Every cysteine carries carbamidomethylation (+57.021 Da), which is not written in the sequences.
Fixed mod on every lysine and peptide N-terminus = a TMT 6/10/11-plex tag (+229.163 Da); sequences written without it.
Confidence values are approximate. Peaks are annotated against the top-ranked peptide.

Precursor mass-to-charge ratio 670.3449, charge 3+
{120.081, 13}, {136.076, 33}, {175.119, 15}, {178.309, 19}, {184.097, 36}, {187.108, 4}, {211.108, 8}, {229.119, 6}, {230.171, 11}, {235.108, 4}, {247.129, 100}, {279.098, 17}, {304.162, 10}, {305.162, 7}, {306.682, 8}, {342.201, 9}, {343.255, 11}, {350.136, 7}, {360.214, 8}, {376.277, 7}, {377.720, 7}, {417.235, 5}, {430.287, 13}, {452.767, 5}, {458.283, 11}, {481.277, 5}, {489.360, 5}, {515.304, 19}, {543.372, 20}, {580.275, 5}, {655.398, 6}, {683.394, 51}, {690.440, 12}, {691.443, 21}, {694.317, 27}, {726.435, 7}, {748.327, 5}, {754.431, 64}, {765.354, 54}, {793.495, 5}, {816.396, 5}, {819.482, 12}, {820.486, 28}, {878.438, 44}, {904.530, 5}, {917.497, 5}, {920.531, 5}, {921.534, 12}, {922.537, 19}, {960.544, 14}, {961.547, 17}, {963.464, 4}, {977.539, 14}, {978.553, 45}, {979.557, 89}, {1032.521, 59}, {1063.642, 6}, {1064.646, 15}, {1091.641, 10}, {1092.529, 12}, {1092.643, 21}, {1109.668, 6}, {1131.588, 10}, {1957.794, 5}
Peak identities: 120.08 -> imm(F), 136.08 -> imm(Y), 175.12 -> y1, 230.17 -> tag ion, 235.11 -> int(AY), 279.10 -> int(YD), 304.16 -> y2, 343.26 -> b1, 350.14 -> int(AYD), 430.29 -> a2, 458.28 -> b2, 515.30 -> b3, 580.28 -> y4, 655.40 -> a5, 683.39 -> b5, 694.32 -> y5, 726.44 -> a6, 748.33 -> y6-NH3, 754.43 -> b6, 765.35 -> y6, 878.44 -> y7, 917.50 -> b7, 1032.52 -> b8, 1092.53 -> y9, 1131.59 -> b9
Best hit: IDGPAAYDVLANFEER
Certainty: almost certain, 99%
Other possibilities: none found
Modified residues: only the fixed ones | Calculated monoisotopic mass: 2008.0105 Da | Precursor error: +1.2 ppm | Share of listed intensity explained: 45% | Bond coverage: 13 of 15 | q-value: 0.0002 | Order not shown by the fragments: P4-A5, F13-E14

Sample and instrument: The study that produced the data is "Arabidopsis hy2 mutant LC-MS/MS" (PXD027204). Taxonomy: Arabidopsis thaliana. The sample: strain: Col-4; material: seedlings; genotype: wild type; medium: half-strength Murashige and Skoog, 1% sucrose, agar; fraction: 5. Enzyme: trypsin. Instrument = Orbitrap Fusion Lumos; fragmentation = HCD.